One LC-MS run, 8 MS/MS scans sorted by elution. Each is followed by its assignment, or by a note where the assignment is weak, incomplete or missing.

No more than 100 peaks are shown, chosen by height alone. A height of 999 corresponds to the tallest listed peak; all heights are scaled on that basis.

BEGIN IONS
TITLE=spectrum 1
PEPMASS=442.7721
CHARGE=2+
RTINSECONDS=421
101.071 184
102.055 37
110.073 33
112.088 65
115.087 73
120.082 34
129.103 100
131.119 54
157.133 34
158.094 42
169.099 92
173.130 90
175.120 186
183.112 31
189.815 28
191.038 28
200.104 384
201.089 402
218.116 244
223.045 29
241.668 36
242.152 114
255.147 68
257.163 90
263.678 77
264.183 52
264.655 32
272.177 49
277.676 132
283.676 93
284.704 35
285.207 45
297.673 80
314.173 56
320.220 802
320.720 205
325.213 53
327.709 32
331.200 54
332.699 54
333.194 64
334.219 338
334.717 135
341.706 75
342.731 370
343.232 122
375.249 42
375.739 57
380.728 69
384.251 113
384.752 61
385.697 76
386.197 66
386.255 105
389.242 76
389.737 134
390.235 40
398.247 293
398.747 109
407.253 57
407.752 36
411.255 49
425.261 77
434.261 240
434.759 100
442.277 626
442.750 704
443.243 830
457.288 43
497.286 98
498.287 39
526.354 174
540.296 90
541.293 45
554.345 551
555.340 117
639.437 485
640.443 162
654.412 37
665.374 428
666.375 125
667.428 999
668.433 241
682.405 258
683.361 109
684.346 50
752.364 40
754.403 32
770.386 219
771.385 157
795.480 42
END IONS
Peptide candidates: {"VGQLRLQA": "70%", "something else": "30%"}
Assignments: 218.116 y2 | 331.200 y3 | 398.247 b4 | 554.345 b5 | 277.676 b5^2+ | 667.428 b6 | 334.219 b6^2+ | 795.480 b7 | 200.104 y2-18 | 201.089 y2-17 | 314.173 y3-17 | 325.213 b6-18^2+ | 389.242 b7-18^2+ | 389.737 b7-17^2+ | 129.103 a2 | 257.163 a3 | 526.354 a5 | 639.437 a6 | 434.261 p-17^2+ | 101.071 imm(Q) | 112.088 imm(R-17) | 390.235 b7-17^2+ isotope | 434.759 p-17^2+ isotope | 640.443 a6 isotope | 668.433 b6 isotope

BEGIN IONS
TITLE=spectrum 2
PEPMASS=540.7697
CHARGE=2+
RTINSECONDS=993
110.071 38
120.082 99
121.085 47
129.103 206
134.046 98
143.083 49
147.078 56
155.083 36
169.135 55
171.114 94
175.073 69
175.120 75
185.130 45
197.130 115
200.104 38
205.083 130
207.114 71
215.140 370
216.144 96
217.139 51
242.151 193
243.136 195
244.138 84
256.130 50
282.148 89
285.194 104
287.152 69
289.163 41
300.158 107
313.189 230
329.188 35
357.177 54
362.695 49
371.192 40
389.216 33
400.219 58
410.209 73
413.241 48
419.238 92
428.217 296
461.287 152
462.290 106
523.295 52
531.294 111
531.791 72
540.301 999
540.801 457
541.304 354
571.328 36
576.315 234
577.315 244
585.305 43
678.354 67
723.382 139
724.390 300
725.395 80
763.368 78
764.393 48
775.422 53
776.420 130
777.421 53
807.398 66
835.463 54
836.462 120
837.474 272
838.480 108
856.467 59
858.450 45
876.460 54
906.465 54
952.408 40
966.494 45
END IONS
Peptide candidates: {"SSVEKMTLAD": "90%"}
Assignments: 134.046 y1 | 205.083 y2 | 678.354 y6 | 807.398 y7 | 906.465 y8 | 175.073 b2 | 763.368 b7 | 876.460 b8 | 300.158 y3-18 | 256.130 b3-18 | 858.450 b8-18 | 147.078 a2

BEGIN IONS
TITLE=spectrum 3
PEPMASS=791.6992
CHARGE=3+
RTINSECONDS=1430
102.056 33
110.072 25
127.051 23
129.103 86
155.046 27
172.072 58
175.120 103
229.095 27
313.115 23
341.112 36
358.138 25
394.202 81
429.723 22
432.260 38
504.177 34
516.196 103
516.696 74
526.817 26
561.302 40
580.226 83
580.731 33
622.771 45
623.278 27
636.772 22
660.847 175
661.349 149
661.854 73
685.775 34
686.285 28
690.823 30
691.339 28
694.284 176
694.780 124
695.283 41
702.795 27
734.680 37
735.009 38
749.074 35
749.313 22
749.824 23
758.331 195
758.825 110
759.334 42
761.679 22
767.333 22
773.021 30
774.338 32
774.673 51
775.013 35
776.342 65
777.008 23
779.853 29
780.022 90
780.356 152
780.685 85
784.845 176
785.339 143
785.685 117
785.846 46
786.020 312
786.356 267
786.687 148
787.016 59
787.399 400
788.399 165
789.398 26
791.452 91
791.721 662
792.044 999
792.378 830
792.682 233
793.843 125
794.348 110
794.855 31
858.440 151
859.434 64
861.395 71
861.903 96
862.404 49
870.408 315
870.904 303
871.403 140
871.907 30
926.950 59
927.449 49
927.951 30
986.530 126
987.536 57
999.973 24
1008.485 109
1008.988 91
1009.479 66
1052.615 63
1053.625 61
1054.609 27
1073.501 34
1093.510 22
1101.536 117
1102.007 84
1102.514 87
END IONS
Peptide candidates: {"GNGEYIPFDQIDKAPEEKER + a calcium ion in place of two protons (+37.947 Da) (site open)": "90%"}
Assignments: 175.120 y1 | 432.260 y3 | 561.302 y4 | 787.399 y6 | 394.202 y6^2+ | 858.440 y7 | 429.723 y7^2+ | 986.530 y8 | 870.408 y14^2+ | 926.950 y15^2+ | 1008.485 y16^2+ | 734.680 y18^3+ | 172.072 b2 | 229.095 b3 | 358.138 b4 | 758.331 b13^2+ | 793.843 b14^2+ | 861.395 y14-18^2+ | 861.903 y14-17^2+ | 155.046 b2-17 | 341.112 b4-17 | 504.177 b5-17 | 749.313 b13-18^2+ | 749.824 b13-17^2+ | 784.845 b14-18^2+ | 785.685 p-18^3+ | 786.020 p-17^3+ | 102.056 imm(E) | 735.009 y18^3+ isotope | 786.356 p-17^3+ isotope | 786.687 p-17^3+ 2nd isotope | 787.016 p-17^3+ 3rd isotope | 788.399 y6 isotope | 789.398 y6 2nd isotope | 794.348 b14^2+ isotope | 794.855 b14^2+ 2nd isotope | 862.404 y14-17^2+ isotope | 870.904 y14^2+ isotope | 871.403 y14^2+ 2nd isotope | 871.907 y14^2+ 3rd isotope | 927.449 y15^2+ isotope | 927.951 y15^2+ 2nd isotope | 987.536 y8 isotope | 1008.988 y16^2+ isotope

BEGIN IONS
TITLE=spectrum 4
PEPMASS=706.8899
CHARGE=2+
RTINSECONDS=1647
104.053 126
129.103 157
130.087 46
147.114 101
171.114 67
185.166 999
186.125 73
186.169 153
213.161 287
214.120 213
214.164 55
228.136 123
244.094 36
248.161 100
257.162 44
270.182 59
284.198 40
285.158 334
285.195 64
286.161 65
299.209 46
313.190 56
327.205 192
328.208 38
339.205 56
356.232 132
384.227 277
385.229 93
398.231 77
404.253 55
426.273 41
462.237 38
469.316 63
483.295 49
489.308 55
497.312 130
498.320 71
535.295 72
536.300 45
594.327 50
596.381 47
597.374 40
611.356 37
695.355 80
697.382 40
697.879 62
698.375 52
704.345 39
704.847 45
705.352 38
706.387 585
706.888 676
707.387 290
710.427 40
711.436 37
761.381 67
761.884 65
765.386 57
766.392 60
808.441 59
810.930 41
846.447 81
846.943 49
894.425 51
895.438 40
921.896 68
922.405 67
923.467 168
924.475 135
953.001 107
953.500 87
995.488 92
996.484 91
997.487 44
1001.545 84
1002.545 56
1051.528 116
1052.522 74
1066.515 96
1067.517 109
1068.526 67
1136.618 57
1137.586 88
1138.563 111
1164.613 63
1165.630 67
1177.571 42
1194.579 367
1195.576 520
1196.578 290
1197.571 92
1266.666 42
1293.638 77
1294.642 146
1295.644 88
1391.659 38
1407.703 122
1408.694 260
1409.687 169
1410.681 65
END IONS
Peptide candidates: {"RFEVYIDQLTK with an M+1 precursor": "90%"}
Assignments: 147.114 y1 | 248.161 y2 | 489.308 y4 | 695.355 b5 | 808.441 b6 | 923.467 b7 | 462.237 b7^2+ | 1051.528 b8 | 1164.613 b9 | 129.103 y1-18 | 130.087 y1-17 | 1136.618 a9 | 697.382 p-18^2+ | 697.879 p-17^2+ | 706.387 p^2+ | 698.375 p-17^2+ isotope | 706.888 p^2+ isotope | 707.387 p^2+ 2nd isotope | 924.475 b7 isotope

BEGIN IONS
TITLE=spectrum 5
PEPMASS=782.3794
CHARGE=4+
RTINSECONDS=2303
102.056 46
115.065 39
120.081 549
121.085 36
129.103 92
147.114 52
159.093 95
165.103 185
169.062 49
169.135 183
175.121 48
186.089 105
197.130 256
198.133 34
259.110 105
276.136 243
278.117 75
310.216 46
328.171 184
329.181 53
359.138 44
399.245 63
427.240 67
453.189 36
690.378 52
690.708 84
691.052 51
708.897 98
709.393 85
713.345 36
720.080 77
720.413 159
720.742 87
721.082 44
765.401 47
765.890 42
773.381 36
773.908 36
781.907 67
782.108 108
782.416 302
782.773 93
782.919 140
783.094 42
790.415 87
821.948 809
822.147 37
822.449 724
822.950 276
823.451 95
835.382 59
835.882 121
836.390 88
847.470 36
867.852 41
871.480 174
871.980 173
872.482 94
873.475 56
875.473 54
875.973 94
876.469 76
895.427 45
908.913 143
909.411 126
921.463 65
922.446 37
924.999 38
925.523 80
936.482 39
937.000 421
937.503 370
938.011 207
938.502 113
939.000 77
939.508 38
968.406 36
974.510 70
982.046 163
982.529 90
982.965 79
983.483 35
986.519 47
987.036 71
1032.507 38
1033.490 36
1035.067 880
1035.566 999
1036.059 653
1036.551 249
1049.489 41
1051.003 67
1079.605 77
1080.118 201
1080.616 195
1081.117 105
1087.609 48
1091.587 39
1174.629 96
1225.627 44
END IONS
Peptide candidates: {"GGGSGHPYKLGDAIDEDFFLQMNGPEVFK with an M+1 precursor": "90%"}
Assignments: 147.114 y1 | 197.130 y3^2+ | 790.415 y7 | 921.463 y8 | 259.110 b4 | 453.189 b6 | 713.345 b15^2+ | 835.382 b17^2+ | 908.913 b18^2+ | 129.103 y1-18 | 773.381 y7-17 | 1032.507 y9-17 | 1049.489 y18-17^2+ | 936.482 b10-18 | 102.056 imm(E) | 120.081 imm(F) | 121.085 imm(F) isotope | 835.882 b17^2+ isotope | 836.390 b17^2+ 2nd isotope | 909.411 b18^2+ isotope

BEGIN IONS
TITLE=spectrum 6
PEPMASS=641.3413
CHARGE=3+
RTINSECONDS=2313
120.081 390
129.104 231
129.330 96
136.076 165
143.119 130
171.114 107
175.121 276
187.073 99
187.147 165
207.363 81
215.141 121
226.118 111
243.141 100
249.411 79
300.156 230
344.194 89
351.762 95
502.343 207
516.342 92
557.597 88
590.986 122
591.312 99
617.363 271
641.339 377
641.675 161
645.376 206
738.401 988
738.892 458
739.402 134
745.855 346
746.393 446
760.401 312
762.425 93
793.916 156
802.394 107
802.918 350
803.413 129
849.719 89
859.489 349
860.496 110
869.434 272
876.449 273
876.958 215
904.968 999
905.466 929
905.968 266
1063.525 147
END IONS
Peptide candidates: {"IGFEPELLAAVDEVNKR with a sodium ion in place of a proton (+21.982 Da); the site is not settled": "90%"}
Assignments: 175.121 y1 | 645.376 y5 | 760.401 y6 | 738.401 y13^2+ | 802.918 y14^2+ | 876.449 y15^2+ | 904.968 y16^2+ | 171.114 b2 | 793.916 y14-18^2+ | 143.119 a2 | 641.339 p^3+ | 120.081 imm(F) | 641.675 p^3+ isotope | 803.413 y14^2+ isotope | 876.958 y15^2+ isotope | 905.466 y16^2+ isotope | 905.968 y16^2+ 2nd isotope

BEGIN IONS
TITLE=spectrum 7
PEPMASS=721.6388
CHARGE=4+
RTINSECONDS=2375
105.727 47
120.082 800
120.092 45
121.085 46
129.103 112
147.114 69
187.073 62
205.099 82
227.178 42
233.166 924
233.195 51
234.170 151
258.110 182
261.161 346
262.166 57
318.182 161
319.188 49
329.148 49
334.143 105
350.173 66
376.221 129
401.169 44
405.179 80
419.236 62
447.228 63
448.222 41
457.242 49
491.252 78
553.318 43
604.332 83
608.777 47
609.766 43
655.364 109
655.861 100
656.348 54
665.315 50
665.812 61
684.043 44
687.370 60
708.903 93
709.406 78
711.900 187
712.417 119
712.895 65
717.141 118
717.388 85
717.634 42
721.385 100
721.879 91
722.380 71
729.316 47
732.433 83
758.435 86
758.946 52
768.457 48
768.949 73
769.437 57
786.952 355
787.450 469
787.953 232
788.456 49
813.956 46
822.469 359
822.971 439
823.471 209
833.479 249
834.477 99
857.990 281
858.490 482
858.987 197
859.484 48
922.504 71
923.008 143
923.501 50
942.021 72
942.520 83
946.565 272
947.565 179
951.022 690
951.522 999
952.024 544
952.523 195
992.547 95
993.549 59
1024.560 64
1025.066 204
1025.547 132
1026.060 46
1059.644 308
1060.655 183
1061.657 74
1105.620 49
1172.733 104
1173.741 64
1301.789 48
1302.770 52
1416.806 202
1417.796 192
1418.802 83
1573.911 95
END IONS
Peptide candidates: {"QADGAPHTAEAGQLILGFLGASKASLGSSK with an M+1 precursor": "75%", "something else": "25%"}
Assignments: 147.114 y1 | 992.547 y11 | 1105.620 y12 | 553.318 y12^2+ | 655.364 y14^2+ | 711.900 y15^2+ | 768.457 y16^2+ | 129.103 y1-18 | 608.777 b13-18^2+ | 665.315 b14-18^2+ | 665.812 b14-17^2+ | 717.141 p-17^4+ | 721.385 p^4+ | 120.082 imm(F) | 121.085 imm(F) isotope | 655.861 y14^2+ isotope | 717.388 p-17^4+ isotope | 717.634 p-17^4+ 2nd isotope | 993.549 y11 isotope

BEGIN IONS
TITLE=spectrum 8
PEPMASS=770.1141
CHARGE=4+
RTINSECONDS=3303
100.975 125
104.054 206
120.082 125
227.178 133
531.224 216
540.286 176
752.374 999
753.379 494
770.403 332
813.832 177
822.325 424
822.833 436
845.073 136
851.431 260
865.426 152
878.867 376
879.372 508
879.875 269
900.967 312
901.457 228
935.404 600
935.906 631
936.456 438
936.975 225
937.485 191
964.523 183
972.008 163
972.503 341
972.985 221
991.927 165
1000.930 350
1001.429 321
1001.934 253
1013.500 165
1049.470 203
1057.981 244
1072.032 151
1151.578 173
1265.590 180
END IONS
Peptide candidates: {"ENGFTPMSAAEAAAAADLIMILVPDQHQK and a calcium ion in place of two protons (+37.947 Da), position not fixed by the fragments": "40%", "something else": "60%"}
Assignments: 540.286 y4 | 752.374 y6 | 851.431 y7 | 964.523 y8 | 865.426 y15^2+ | 900.967 y16^2+ | 936.456 y17^2+ | 972.008 y18^2+ | 1072.032 y20^2+ | 935.404 b9 | 531.224 b5-18 | 227.178 LI internal | 104.054 imm(M) | 120.082 imm(F) | 753.379 y6 isotope | 972.503 y18^2+ isotope

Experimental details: The peptides result from digestion with trypsin. Run on Orbitrap Exploris 480, fragmented with HCD.